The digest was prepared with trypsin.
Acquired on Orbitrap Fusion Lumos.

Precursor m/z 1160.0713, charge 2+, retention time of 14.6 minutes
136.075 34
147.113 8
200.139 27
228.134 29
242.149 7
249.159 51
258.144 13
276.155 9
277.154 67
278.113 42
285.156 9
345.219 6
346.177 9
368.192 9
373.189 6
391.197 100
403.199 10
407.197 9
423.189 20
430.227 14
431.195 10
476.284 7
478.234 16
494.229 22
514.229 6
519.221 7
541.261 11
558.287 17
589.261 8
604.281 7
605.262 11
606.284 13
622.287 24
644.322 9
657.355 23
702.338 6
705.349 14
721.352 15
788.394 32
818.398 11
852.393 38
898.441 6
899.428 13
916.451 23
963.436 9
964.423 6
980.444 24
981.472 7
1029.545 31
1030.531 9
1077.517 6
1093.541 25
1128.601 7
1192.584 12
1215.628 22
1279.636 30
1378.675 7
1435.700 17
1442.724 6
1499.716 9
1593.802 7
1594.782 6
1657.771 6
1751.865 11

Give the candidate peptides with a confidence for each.
IYNLGTGTGYSVLQMVQAM[Oxidation]EK [confident, 99%]

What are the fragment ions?
y1+ (147.113); y2+ (276.155); y3+ (423.189); y4+ (494.229); y5+ (622.287); y6+ (721.352); y7+ (852.393); y8+ (980.444); y9+ (1093.541); y11+ (1279.636); y13+ (1499.716); y15+ (1657.771); b2+ (277.154); b3+ (391.197); y2-H2O+ (258.144); y4-CH4SO+ (430.227); y5-CH4SO+ (558.287); y5-H2O+ (604.281); y5-NH3+ (605.262); y6-CH4SO+ (657.355); y7-CH4SO+ (788.394); y8-CH4SO+ (916.451); y8-NH3+ (963.436); y10-CH4SO+ (1128.601); y17-CH4SO+ (1751.865); y17-H2O++ (899.428); b3-H2O+ (373.189); b7-NH3+ (702.338); a2+ (249.159); int(NL-CO) (200.139); int(NL) (228.134); int(LQ) (242.149); int(YN) (278.113); int(NLG) (285.156); imm Y (136.075)